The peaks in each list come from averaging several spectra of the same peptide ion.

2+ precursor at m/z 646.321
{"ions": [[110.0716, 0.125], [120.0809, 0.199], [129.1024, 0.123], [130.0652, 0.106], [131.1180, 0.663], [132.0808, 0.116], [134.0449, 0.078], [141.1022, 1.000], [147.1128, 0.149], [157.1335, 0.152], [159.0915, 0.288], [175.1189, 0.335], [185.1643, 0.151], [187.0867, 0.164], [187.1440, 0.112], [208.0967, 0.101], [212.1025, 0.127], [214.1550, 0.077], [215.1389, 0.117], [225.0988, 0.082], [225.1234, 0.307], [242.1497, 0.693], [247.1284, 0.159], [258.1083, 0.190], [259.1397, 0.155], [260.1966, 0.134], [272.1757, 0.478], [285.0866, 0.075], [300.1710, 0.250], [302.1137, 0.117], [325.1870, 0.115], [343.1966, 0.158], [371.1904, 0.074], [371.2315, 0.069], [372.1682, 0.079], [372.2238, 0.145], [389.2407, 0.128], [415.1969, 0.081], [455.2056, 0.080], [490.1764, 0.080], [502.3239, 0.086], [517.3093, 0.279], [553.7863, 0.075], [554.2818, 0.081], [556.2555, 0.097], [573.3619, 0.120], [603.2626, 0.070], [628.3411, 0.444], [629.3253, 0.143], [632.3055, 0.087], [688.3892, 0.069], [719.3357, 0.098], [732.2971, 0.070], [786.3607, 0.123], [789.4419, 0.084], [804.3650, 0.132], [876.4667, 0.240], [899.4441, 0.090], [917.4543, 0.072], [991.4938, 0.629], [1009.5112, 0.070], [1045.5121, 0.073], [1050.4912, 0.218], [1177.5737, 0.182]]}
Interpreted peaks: 134.0449 -> y1 +D | 247.1284 -> y2 +I | 632.3055 -> y5 +HFT | 719.3357 -> y6 +S | 1050.4912 -> y9 +TMV | 242.1497 -> b2 +LQ | 343.1966 -> b3 +T | 1045.5121 -> b9 | 225.1234 -> b2-NH3 | 325.1870 -> b3-H2O | 214.1550 -> a2 | 372.1682 -> SHF internal | 455.2056 -> MVSH internal | 110.0716 -> imm H | 120.0809 -> imm F
Suggested sequence: LQTMVSHFTID
Reliability: 0.99
Mods: none
Chemical formula: C57H90N14O18S
Calculated mass: 1290.6278 Da
Cleavages seen: 6 of 10
Protein match: Universal stress protein UP12 (uspG, P39177)
Position in protein: 70-80
Organism: Escherichia coli

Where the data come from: The sample comes from Escherichia coli. The experiment used HCD for fragmentation.